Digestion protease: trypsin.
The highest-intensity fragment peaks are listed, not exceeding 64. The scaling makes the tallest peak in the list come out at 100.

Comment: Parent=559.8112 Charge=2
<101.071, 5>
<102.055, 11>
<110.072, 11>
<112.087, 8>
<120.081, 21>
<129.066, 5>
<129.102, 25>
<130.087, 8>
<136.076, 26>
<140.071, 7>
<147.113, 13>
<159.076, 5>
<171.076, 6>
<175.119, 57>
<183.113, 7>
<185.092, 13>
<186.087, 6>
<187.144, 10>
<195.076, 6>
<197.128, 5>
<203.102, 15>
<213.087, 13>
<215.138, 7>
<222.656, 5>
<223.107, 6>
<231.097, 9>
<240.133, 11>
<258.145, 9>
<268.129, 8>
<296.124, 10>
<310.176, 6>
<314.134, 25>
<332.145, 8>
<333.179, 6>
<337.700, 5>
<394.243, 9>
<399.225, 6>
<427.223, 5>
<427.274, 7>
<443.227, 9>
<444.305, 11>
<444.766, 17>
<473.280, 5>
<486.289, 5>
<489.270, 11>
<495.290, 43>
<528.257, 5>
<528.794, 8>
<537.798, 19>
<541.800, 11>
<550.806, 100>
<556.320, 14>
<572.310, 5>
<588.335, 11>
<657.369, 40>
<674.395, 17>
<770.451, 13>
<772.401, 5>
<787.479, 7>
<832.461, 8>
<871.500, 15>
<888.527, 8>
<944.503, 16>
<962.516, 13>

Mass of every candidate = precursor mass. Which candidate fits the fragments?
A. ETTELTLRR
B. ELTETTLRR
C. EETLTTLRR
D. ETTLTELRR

Chosen: D (ETTLTELRR).

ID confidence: 99%
Ions assigned:
* 175.119 = y_1
* 444.305 = y_3
* 674.395 = y_5
* 337.700 = y_5^2
* 787.479 = y_6
* 394.243 = y_6^2
* 888.527 = y_7
* 444.766 = y_7^2
* 495.290 = y_8^2
* 231.097 = b_2
* 332.145 = b_3
* 944.503 = b_8
* 427.274 = y_3-17
* 556.320 = y_4-17
* 657.369 = y_5-17
* 770.451 = y_6-17
* 871.500 = y_7-17
* 486.289 = y_8-18^2
* 213.087 = b_2-18
* 314.134 = b_3-18
* 427.223 = b_4-18
* 102.055 = a_1
* 203.102 = a_2
* 550.806 = prec-18^2
* 187.144 = internal-TL-28
* 197.128 = internal-TL-18
* 215.138 = internal-TL
* 112.087 = Imm-R-17